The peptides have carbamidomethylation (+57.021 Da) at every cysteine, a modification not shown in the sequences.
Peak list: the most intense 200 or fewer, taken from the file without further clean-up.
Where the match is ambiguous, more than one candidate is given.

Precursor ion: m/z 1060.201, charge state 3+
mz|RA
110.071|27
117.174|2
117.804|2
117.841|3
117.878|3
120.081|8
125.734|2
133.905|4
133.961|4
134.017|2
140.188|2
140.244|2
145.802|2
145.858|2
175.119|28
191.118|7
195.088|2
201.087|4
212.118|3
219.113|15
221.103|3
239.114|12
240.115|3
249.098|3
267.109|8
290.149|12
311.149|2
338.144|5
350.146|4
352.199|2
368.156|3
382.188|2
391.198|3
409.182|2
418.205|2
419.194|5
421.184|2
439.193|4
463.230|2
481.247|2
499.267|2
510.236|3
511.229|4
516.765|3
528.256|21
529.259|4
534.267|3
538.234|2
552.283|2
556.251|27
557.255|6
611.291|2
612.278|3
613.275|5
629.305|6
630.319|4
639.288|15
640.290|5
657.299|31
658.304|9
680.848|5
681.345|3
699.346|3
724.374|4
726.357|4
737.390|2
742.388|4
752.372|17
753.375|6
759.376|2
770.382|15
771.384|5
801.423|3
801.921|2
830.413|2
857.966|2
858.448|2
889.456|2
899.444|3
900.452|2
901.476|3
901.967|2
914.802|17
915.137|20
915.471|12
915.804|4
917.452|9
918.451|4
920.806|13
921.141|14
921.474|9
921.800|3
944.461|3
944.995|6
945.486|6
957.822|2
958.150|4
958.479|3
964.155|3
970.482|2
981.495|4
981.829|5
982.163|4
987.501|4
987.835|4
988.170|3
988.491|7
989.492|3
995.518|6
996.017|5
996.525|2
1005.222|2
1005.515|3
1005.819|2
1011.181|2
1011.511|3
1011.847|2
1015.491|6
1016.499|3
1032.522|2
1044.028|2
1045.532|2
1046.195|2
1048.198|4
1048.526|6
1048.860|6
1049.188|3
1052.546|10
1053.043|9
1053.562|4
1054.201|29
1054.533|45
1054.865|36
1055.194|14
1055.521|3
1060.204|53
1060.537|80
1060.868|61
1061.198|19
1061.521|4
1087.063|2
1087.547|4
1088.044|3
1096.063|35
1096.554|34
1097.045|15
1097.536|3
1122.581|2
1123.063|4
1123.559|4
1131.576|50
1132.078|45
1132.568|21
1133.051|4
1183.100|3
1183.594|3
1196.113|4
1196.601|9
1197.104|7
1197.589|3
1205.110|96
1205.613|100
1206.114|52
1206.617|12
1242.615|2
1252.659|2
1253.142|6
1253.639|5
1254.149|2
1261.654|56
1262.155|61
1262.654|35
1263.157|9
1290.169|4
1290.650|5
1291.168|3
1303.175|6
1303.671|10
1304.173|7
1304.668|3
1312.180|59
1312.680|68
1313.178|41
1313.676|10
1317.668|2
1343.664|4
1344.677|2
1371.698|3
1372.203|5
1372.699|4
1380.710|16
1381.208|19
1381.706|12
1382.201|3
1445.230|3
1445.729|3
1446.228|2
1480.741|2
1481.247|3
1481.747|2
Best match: FAAEHTIFASNTSSLQITNIANATTRQDR
Match confidence: 99%
Not ruled out: none
Chemical formula: C135H216N42O47 | Calculated monoisotopic mass: 3177.5803 Da | Intensity explained: 83% | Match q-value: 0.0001 | Protein match: Hydroxyacyl-coenzyme A dehydrogenase, mitochondrial (Hadh, Q61425) | Location: 137-165 | Taxon: Mus musculus | Order taken from the database: N19-I20, N22-R26
Fragment ions: 1205.61 -> y22^2+i, 1205.11 -> y22^2, 1060.54 -> p^3+i, 1312.68 -> y24^2+i, 1262.16 -> y23^2+i, 1060.87 -> p^3+2i, 1312.18 -> y24^2, 1261.65 -> y23^2, 1060.20 -> p^3, 1206.11 -> y22^2+2i, 1131.58 -> y21^2, 1054.53 -> p-H2O^3+i, 1132.08 -> y21^2+i, 1313.18 -> y24^2+2i, 1054.87 -> p-H2O^3+2i, 1096.06 -> y20^2, 1262.65 -> y23^2+2i, 657.30 -> b6, 1054.20 -> p-H2O^3, 175.12 -> y1, 110.07 -> imm. H, 556.25 -> b5, 528.26 -> a5, 1381.21 -> y25^2+i, 1061.20 -> p^3+3i, 752.37 -> b7-H2O, 1380.71 -> y25^2, 770.38 -> b7, 639.29 -> b6-H2O, 219.11 -> b2, 1055.19 -> p-H2O^3+3i, 290.15 -> b3, 1381.71 -> y25^2+2i, 239.11 -> int(HT), 1206.62 -> y22^2+3i, 1052.55 -> y19^2, 1313.68 -> y24^2+3i, 1303.67 -> y24-H2O^2+i, 658.30 -> b6+i, 1196.60 -> y22-NH3^2, 917.45 -> b8, 1263.16 -> y23^2+3i, 1053.04 -> y19^2+i, 120.08 -> imm. F, 267.11 -> int(EH), 191.12 -> a2, 988.49 -> b9, 1197.10 -> y22-NH3^2+i, 1304.17 -> y24-H2O^2+2i, 557.26 -> b5+i, 945.00 -> y17^2, 995.52 -> y18^2, 1015.49 -> y9-NH3, 753.38 -> b7-H2O+i, 1253.14 -> y23-NH3^2, 1303.18 -> y24-H2O^2, 629.31 -> a6, 771.38 -> b7+i, 419.19 -> b4, 996.02 -> y18^2+i, 1372.20 -> y25-H2O^2+i, 680.85 -> y12^2, 338.14 -> int(AEH), 640.29 -> b6-H2O+i, 1253.64 -> y23-NH3^2+i, 1123.06 -> y21-NH3^2, 529.26 -> a5+i, 1196.11 -> y22-H2O^2, 987.84 -> y27^3+i, 742.39 -> a7, 201.09 -> int(AE), 918.45 -> b8+i, 439.19 -> int(AEHT), 1087.55 -> y20-NH3^2, 350.15 -> int(EHT-H2O), 1343.66 -> y12-NH3, 1372.70 -> y25-H2O^2+2i, 987.50 -> y27^3, 1123.56 -> y21-NH3^2+i, 630.32 -> y11^2, 681.35 -> y12^2+i, 391.20 -> a4, 944.46 -> y8-NH3, 221.10 -> int(HT-H2O), 1445.73 -> b27^2+i, 801.42 -> y14^2, 368.16 -> int(EHT), 1011.51 -> y28^3+i, 901.48 -> y16^2, 1382.20 -> y25^2+3i, 1481.25 -> y27^2+i, 1371.70 -> y25-H2O^2, 240.12 -> int(HT)+i, 1304.67 -> y24-H2O^2+3i, 249.10 -> int(EH-H2O), 899.44 -> b8-H2O, 989.49 -> b9+i, 1445.23 -> b27^2, 988.17 -> y27^3+2i, 1016.50 -> y9-NH3+i, 516.77 -> y9^2, 1088.04 -> y20-NH3^2+i, 352.20 -> int(HTI), 481.25 -> y8^2, 1252.66 -> y23-H2O^2, 409.18 -> int(AAEH), 1242.62 -> y11-NH3, 996.53 -> y18^2+2i, 1011.85 -> y28^3+2i, 900.45 -> b8-H2O+i, 1011.18 -> y28^3, 737.39 -> y13^2, 889.46 -> a8, 1480.74 -> y27^2, 1254.15 -> y23-NH3^2+2i, 1122.58 -> y21-H2O^2, 970.48 -> b9-H2O, 418.21 -> y3, 538.23 -> b5-H2O, 830.41 -> y7-NH3, 1481.75 -> y27^2+2i, 857.97 -> y15^2, 1446.23 -> b27^2+2i, 759.38 -> y6-NH3, 1344.68 -> y12-NH3+i, 1044.03 -> y19-NH3^2, 1032.52 -> y9, 801.92 -> y14^2+i, 499.27 -> int(HTIF), 1087.06 -> y20-H2O^2

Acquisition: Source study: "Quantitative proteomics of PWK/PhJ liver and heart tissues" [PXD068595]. Sample origin: Mus musculus. Digestion enzyme: trypsin. The peptide ions were fragmented by HCD; the mass spectrometer was Orbitrap Exploris 480.